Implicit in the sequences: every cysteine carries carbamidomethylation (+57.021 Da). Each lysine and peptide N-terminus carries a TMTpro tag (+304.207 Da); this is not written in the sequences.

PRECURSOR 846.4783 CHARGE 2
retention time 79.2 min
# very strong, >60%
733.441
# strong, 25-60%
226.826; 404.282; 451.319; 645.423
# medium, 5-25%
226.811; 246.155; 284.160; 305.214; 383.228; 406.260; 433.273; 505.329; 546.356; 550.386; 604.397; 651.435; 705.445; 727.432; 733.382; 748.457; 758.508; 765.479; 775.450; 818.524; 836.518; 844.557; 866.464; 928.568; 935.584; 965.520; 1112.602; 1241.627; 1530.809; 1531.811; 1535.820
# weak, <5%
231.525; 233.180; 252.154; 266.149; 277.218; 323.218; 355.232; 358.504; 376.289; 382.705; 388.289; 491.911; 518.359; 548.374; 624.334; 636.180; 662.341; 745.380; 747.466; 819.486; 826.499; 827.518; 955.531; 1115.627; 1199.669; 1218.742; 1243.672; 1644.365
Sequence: TMSLEVFEK
Posterior probability: 90%
Modifications: only the fixed ones
Calculated monoisotopic mass: 1690.9461 Da
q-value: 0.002
Observed mass: 1690.942 Da
Stretches of unproven order: M2-S3
Fragment matches:
cleaved tag: 305.214
b1: 406.260
y1: 451.319
b3: 624.334
y3: 727.432
y4: 826.499
b5: 866.464
y5: 955.531
b6: 965.520
b7: 1112.602
b8: 1241.627

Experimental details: Proteins were cut into peptides with trypsin. Acquired on Orbitrap Fusion Lumos.